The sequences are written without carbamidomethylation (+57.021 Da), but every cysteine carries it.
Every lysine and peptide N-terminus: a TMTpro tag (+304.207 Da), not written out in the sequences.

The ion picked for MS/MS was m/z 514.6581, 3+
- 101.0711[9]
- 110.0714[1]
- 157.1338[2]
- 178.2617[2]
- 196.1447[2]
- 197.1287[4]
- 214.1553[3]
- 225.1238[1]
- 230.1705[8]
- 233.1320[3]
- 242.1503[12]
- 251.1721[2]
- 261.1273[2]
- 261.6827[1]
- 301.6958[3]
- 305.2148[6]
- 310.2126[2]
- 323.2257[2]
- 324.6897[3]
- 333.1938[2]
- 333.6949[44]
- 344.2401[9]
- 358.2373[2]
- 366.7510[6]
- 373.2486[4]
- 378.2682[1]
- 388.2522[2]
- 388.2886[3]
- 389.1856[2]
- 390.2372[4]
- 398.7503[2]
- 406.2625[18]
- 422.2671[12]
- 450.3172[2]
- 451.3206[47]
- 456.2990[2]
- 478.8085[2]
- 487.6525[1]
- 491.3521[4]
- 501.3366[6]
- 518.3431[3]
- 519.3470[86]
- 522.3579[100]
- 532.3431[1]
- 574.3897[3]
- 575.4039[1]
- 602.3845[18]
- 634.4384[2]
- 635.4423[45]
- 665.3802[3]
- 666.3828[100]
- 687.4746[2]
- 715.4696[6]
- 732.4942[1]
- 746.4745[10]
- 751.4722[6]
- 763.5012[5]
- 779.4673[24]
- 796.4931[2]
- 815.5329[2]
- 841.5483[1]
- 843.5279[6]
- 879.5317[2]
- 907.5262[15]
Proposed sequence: TLM(ox)LQIAK [secure]
Elemental formula: C57[13C]14H126N12[15N]4O18S; Explained intensity: 78%; Bonds covered: 7 of 7; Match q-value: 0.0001; Taxon: Mus musculus; Stretches of unproven order: none
Fragment assignments: 101.07 Imm-Q, 214.16 int. LQ-CO, 233.13 int. LM(ox)-CO, 242.15 int. LQ, 261.13 int. LM(ox), 261.68 y2^2, 305.21 cleaved tag, 378.27 a1, 389.19 int. M(ox)LQ, 406.26 b1, 451.32 y1, 491.35 a2, 501.34 b2-H2O, 519.35 b2, 522.36 y2, 602.38 b3-CH4SO, 635.44 y3, 666.38 b3, 715.47 b4-CH4SO, 746.47 y4-NH3, 751.47 a4, 763.50 y4, 779.47 b4, 843.53 b5-CH4SO, 879.53 a5, 907.53 b5

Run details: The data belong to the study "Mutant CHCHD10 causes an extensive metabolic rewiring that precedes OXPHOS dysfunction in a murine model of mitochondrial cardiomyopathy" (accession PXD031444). Sampled organism(s): Mus musculus. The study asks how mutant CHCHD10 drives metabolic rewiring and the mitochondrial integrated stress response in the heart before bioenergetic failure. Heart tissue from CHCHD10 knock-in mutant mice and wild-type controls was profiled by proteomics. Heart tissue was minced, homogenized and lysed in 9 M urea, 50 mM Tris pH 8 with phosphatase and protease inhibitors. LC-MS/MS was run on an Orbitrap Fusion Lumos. Experimental condition: material: heart. Digestion of the proteins employed trypsin. Fragmentation: HCD; instrument: Orbitrap Fusion Lumos.